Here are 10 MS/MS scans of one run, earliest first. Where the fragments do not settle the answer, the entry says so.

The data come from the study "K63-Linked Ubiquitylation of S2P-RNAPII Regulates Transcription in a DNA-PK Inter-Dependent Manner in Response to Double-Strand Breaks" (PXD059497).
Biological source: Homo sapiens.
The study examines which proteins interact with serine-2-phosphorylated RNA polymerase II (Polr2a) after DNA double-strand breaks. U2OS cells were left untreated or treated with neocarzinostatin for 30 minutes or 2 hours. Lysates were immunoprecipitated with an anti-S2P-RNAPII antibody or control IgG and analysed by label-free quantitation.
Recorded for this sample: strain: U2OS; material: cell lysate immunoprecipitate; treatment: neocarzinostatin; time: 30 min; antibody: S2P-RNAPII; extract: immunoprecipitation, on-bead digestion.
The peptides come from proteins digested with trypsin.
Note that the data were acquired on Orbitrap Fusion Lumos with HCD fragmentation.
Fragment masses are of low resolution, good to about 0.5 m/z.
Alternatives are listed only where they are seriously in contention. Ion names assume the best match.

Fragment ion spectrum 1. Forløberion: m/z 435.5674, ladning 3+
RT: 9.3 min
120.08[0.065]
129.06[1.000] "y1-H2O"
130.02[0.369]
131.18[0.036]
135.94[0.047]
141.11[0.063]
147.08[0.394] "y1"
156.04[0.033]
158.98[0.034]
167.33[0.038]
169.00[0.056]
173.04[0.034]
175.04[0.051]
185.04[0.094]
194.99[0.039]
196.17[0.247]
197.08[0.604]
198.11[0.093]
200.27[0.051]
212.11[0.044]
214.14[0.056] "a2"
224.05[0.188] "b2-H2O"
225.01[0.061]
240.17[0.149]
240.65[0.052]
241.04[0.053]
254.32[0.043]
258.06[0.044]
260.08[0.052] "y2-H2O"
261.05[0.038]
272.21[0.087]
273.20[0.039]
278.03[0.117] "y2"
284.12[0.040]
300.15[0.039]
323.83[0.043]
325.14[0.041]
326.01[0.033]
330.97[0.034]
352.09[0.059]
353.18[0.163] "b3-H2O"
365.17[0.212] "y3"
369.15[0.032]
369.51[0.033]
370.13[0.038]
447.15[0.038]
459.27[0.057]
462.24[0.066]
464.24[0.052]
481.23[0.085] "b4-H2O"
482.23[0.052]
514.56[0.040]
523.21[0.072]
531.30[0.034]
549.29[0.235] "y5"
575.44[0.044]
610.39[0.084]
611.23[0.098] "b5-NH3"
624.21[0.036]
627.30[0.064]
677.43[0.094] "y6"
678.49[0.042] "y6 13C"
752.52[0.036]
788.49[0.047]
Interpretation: QIEQEKLASMK
Estimated confidence: probable, 90%
Mass error: -0.2 ppm

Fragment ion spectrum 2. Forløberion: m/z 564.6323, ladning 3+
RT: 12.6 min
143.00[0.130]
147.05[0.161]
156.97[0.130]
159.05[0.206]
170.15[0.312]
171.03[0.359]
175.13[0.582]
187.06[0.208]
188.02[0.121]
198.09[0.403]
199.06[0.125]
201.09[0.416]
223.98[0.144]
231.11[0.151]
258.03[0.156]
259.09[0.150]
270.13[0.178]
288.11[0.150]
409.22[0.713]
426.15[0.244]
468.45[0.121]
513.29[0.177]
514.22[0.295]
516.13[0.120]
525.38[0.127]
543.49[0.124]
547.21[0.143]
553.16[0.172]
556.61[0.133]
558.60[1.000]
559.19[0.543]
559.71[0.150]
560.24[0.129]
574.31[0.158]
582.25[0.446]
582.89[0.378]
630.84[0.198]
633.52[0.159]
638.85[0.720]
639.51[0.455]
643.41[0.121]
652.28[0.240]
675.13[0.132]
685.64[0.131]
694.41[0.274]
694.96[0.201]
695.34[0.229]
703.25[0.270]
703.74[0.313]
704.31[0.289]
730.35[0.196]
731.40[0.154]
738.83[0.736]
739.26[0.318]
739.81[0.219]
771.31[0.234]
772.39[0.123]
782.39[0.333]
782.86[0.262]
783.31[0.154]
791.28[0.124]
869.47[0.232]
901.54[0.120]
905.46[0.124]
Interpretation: no peptide assigned

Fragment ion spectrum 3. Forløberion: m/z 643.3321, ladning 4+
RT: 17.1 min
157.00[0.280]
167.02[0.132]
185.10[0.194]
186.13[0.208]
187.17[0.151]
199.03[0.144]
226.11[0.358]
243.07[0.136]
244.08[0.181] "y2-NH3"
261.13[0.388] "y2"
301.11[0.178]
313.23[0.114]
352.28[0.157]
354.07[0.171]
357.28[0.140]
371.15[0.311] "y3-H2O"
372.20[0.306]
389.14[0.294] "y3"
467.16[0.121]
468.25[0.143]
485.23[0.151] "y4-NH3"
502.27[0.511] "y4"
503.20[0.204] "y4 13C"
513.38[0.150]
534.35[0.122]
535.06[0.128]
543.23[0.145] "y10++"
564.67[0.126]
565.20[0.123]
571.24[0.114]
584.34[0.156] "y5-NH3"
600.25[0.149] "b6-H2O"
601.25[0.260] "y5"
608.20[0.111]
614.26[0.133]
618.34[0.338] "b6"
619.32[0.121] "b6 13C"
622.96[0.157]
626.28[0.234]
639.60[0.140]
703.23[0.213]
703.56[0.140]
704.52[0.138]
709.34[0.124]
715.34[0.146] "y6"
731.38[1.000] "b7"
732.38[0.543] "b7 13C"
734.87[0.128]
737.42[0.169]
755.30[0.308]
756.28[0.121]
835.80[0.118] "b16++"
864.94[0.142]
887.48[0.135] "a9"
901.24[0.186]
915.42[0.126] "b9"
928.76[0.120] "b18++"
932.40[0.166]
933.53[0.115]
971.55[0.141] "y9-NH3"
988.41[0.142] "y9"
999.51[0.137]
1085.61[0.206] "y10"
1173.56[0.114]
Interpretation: TGRESSLPSKEALEPSGENVIQNK
Estimated confidence: confident, 99%
Mass error: +0.4 ppm

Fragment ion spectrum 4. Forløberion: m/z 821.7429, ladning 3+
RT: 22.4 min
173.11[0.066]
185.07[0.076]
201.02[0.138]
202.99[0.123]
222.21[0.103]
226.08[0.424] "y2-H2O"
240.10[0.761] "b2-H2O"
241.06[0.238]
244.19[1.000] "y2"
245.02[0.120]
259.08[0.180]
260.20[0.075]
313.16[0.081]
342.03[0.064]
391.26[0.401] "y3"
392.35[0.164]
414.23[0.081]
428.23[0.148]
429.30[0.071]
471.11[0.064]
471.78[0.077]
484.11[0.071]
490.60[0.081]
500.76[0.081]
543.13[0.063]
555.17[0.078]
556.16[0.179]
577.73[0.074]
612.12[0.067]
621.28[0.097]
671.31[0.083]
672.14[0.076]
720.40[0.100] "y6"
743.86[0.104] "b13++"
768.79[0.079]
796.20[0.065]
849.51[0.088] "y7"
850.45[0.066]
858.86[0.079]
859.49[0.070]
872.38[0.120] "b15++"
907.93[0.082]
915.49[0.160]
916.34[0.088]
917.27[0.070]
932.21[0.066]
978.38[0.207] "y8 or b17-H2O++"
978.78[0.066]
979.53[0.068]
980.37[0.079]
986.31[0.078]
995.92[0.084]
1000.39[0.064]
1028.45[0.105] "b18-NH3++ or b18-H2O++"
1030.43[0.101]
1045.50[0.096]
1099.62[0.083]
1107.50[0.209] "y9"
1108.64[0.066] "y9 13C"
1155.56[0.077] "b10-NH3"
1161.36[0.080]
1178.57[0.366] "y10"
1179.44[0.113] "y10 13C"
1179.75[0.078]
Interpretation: EKPKSDKTEEIAEEEETVFPK
Estimated confidence: probable, 90%
Mass error: +0.2 ppm

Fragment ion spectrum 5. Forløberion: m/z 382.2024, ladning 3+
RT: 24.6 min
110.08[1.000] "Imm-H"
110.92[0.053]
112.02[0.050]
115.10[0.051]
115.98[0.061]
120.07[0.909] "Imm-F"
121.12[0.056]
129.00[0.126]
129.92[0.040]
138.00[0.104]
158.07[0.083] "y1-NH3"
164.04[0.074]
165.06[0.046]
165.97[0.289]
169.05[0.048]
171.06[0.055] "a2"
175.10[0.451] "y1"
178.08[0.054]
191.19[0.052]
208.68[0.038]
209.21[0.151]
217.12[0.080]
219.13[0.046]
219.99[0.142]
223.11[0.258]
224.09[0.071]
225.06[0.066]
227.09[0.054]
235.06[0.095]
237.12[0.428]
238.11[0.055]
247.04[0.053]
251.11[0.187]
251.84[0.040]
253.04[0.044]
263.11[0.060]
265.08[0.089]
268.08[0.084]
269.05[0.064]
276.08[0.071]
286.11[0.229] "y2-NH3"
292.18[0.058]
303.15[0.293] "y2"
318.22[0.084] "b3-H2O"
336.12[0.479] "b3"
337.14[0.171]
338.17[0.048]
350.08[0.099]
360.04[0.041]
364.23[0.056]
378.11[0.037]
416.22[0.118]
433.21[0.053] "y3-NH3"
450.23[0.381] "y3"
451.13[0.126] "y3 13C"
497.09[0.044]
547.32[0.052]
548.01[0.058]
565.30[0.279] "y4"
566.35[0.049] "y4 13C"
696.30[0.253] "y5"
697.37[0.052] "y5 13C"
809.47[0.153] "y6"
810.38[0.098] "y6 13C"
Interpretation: VVHIMDFQR
Estimated confidence: probable, 90%
Mass error: -0.5 ppm

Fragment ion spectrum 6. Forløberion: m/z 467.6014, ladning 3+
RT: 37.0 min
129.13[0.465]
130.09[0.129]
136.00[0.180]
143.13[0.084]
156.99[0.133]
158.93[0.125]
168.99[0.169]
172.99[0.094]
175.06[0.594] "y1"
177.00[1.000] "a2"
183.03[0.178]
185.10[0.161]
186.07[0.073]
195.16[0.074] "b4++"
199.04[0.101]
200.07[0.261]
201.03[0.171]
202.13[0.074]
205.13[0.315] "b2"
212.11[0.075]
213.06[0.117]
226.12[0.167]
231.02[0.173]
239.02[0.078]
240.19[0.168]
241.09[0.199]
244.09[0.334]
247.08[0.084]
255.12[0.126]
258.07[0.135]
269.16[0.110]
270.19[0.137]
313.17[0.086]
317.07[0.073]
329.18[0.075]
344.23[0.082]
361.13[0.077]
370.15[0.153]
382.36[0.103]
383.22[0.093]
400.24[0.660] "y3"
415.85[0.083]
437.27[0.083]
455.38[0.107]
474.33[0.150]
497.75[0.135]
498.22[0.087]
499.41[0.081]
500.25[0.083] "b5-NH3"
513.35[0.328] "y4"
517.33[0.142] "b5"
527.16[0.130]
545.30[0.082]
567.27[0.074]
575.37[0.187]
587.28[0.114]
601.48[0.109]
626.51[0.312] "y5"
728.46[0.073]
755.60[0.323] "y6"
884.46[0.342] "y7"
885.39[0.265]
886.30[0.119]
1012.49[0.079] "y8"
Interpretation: GFLAQEELLPKR
Estimated confidence: confident, 98%
Mass error: +0.0 ppm

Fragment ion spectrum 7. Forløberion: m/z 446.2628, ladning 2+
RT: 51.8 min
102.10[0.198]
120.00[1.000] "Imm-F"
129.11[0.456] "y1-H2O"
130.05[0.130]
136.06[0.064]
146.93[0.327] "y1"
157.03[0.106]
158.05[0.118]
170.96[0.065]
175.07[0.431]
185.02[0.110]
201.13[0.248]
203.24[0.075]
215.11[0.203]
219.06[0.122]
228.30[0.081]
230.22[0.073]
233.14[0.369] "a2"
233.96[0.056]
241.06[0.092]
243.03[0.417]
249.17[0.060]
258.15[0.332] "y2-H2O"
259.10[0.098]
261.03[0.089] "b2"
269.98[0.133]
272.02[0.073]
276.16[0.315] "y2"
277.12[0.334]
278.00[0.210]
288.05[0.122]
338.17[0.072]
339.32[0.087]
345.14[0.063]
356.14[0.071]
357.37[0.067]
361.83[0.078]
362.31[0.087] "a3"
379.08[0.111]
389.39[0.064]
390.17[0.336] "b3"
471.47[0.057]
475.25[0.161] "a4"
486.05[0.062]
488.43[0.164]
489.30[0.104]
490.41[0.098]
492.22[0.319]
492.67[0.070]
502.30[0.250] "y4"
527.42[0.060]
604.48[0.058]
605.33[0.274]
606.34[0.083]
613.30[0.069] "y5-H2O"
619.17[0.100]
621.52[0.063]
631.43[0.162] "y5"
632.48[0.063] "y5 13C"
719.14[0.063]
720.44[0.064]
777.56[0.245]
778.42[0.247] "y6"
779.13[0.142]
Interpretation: LFELLEK
Estimated confidence: possible, 45%
Other contenders: IFEILEK (possible, 45%)

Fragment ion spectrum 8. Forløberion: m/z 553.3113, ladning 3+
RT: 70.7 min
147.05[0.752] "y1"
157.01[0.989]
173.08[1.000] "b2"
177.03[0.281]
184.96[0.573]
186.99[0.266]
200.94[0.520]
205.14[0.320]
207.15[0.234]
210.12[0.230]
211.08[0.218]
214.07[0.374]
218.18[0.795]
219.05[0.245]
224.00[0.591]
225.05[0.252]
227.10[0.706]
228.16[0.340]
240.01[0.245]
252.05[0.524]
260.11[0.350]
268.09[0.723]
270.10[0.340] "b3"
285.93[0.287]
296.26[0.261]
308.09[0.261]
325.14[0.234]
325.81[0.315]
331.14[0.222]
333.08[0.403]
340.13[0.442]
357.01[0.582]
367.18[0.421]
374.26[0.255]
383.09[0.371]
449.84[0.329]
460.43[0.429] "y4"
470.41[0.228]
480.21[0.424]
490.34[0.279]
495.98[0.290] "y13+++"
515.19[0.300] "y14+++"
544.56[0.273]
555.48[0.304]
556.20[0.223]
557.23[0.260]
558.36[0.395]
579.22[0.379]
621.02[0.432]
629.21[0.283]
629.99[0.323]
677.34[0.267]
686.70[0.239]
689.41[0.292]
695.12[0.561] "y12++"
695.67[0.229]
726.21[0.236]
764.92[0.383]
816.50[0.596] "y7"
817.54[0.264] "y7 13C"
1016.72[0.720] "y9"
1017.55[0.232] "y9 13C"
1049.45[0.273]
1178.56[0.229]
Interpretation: DGPMQITVKDLLTVK
Estimated confidence: confident, 99%
Mass error: +0.0 ppm

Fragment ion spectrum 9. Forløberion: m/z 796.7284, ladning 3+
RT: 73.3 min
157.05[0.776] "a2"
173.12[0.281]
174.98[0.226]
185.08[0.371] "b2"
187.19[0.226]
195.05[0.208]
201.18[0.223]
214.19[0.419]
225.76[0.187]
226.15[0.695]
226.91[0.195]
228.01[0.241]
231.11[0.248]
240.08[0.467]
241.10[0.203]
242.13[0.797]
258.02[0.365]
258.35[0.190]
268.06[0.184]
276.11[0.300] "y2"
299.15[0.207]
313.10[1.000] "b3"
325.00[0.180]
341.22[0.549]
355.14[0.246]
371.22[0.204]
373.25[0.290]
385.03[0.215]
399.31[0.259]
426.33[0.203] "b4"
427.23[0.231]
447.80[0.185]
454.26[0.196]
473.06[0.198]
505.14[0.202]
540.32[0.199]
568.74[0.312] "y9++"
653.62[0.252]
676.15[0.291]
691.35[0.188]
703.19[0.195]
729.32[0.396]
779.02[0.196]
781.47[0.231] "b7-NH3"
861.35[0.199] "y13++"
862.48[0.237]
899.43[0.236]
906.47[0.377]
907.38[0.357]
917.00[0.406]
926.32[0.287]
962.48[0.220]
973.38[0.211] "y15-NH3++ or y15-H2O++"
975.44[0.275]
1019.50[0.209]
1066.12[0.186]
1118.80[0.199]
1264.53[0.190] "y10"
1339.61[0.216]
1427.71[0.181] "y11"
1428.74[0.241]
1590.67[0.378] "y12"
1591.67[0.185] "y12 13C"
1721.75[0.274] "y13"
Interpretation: ALQLLQMYYEGRFPC(cam)LEEK
Estimated confidence: confident, 98%
Mass error: -0.8 ppm

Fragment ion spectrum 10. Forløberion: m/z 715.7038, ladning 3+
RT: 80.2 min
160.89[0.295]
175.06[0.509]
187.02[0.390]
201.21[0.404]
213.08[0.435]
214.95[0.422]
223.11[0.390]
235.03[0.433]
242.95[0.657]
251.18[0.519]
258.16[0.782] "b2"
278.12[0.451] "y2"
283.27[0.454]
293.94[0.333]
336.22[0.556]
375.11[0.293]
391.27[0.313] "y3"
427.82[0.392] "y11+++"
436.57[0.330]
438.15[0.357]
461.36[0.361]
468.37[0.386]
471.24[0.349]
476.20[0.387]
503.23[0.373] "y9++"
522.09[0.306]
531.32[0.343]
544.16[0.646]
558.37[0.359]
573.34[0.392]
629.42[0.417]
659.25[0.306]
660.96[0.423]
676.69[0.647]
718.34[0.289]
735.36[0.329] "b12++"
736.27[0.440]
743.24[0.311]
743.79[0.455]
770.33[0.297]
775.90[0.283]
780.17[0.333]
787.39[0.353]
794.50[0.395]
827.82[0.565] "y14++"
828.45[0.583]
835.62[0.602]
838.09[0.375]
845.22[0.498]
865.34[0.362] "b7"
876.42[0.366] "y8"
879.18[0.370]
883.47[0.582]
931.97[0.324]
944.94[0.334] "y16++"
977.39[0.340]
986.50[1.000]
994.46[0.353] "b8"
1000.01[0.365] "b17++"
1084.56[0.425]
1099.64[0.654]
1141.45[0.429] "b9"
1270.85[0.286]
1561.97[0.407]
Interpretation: KEAYLEMEFKEAITAIMK
Estimated confidence: probable, 85%
Mass error: -0.1 ppm